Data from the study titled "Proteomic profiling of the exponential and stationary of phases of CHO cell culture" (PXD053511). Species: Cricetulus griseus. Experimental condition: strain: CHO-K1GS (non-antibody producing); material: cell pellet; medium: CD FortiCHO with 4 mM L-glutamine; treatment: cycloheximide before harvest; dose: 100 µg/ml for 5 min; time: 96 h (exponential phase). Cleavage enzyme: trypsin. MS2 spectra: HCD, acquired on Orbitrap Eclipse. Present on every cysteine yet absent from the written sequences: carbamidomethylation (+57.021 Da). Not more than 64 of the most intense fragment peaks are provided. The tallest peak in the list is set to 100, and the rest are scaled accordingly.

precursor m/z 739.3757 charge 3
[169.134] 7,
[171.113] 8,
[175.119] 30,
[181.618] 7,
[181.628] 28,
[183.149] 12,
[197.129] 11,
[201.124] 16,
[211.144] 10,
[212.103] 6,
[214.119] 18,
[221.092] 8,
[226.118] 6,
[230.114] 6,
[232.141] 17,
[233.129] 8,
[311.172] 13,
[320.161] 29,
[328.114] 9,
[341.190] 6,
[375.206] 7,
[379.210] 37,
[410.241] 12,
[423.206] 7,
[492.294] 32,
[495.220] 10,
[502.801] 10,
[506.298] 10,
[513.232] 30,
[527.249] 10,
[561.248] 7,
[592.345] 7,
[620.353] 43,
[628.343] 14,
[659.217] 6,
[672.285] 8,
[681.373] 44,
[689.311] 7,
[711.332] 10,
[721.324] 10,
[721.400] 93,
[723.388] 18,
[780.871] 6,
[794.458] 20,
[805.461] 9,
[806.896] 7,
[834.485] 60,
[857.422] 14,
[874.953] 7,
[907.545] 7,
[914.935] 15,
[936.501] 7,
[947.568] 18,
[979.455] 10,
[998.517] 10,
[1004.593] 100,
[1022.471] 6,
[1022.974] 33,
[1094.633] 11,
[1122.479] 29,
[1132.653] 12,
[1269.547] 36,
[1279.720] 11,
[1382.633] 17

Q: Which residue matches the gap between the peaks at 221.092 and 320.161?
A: It works out to 99.069, which fits valine (V) (residue mass 99.068).

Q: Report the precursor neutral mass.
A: That works out to 2215.105 Da: (m/z − 1.00728) × 3.

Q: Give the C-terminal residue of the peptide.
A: Arginine, i.e. R.

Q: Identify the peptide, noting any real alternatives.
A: YGVMPNTETEFLLTQIFGR [confident]

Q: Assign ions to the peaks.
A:
ion	m/z
y1+	175.119
y2+	232.141
y3+	379.210
y4+	492.294
y5+	620.353
y6+	721.400
y7+	834.485
y8+	947.568
y9+	1094.633
y17++	998.517
b2+	221.092
b3+	320.161
b10+	1122.479
b11+	1269.547
b12+	1382.633
y15-NH3++	874.953
internal-PN	212.103
internal-TQ	230.114
internal-PNTETE	672.285

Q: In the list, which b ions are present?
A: b2, b3, b10, b11 and b12.

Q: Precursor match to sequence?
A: The m/z should be 739.3734 in theory, so the error is +3.1 ppm.